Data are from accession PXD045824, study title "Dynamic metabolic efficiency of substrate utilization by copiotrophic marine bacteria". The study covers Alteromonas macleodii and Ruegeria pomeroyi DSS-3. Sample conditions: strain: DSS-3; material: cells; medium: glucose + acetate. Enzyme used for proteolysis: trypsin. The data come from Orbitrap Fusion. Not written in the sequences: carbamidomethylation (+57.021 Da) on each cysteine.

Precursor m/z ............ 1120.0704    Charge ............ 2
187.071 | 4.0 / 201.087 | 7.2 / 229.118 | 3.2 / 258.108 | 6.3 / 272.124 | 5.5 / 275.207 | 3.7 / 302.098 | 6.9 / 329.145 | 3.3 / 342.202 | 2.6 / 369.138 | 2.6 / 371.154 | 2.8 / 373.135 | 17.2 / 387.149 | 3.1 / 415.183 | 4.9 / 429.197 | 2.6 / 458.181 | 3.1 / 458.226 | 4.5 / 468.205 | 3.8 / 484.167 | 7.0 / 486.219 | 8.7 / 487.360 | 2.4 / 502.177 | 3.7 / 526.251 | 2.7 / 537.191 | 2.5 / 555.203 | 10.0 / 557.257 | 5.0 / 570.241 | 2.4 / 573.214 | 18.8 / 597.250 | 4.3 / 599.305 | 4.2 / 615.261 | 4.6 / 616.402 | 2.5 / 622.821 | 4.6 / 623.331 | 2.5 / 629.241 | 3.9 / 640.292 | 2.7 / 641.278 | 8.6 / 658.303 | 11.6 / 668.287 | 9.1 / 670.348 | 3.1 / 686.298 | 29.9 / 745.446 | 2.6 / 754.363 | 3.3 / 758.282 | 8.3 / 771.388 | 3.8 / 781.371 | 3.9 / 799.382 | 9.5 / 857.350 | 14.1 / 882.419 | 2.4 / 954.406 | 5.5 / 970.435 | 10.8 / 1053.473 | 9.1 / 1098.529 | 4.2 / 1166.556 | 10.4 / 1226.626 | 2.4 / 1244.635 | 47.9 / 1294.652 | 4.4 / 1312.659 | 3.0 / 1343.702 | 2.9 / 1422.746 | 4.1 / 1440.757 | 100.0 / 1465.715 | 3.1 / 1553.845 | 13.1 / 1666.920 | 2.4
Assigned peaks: 187.07 internal GE; 201.09 b2; 229.12 internal DI; 258.11 internal EAG; 272.12 b3; 275.21 y2; 302.10 internal GED; 329.15 b4; 342.20 internal DII; 371.15 internal PGSE; 373.14 internal AGED; 387.15 internal EAGE; 415.18 internal GEDI; 487.36 y4; 555.20 b6-H2O; 573.21 b6; 616.40 y5; 622.82 y11^2; 629.24 internal PGSEEE; 658.30 a7; 668.29 b7-H2O; 686.30 b7; 745.45 y6; 771.39 a8; 781.37 b8-H2O; 799.38 b8; 1226.63 y11-H2O; 1244.64 y11; 1343.70 y12; 1422.75 y13-H2O; 1440.76 y13; 1553.85 y14; 1666.92 y15
Peptide call: AEAGEDIIPVPGSEEEEVIKK
P(correct): 99%
Lower-ranked matches: n/a
Modifications: none; Elemental formula: C97H159N23O37; Theoretical neutral mass: 2238.1267 Da; Precursor error: -0.2 ppm; Share of listed intensity explained: 69%; Cleavages seen: 12 of 20; Species: Ruegeria pomeroyi